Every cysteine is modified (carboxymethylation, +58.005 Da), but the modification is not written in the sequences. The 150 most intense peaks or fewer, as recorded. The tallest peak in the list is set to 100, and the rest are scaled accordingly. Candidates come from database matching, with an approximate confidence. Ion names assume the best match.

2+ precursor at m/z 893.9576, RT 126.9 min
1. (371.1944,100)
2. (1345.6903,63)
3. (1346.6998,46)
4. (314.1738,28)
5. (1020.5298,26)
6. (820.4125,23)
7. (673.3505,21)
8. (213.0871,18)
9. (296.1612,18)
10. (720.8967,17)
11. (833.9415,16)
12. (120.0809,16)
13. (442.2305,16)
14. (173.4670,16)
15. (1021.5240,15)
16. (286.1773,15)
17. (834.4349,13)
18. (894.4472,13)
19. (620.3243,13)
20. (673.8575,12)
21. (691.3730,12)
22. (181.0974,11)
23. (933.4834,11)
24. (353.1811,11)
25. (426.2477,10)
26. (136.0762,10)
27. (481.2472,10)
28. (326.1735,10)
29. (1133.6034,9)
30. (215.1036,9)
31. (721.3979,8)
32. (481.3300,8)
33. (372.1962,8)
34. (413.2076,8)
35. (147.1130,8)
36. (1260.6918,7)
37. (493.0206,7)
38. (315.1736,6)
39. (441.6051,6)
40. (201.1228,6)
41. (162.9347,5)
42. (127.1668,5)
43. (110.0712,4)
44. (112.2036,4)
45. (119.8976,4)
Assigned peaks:
  147.1130 y1
  201.1228 internal-LS
  213.0871 internal-PD
  215.1036 b2
  286.1773 a3
  296.1612 b3-H2O
  314.1738 b3
  326.1735 internal-PDL
  353.1811 b4-H2O
  371.1944 b4
  372.1962 b4+i
  413.2076 internal-PDLS
  442.2305 b5
  620.3243 y6
  673.3505 y13²⁺
  673.8575 y13²⁺+i
  691.3730 y7
  820.4125 y8
  933.4834 y9
  1020.5298 y10
  1021.5240 y10+i
  1133.6034 y11
  1345.6903 y13
  1346.6998 y13+i
Peptide call: [Formyl]-VSVGAPDLSLEASEGSIK
Probability correct: 80%
Competing matches: VS[Formyl]VGAPDLSLEASEGSIK, probability 5%
The site of the modification is ambiguous.
Species: Homo sapiens
Neutral mass: 1785.901 Da

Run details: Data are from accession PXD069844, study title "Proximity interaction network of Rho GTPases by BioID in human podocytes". Origin (species): Homo sapiens. Sample details: material: immortalized podocytes, streptavidin pulldown; treatment: BioID bait Cdc42; genotype: wild type. The proteins had been digested by trypsin. Acquired on Orbitrap Fusion.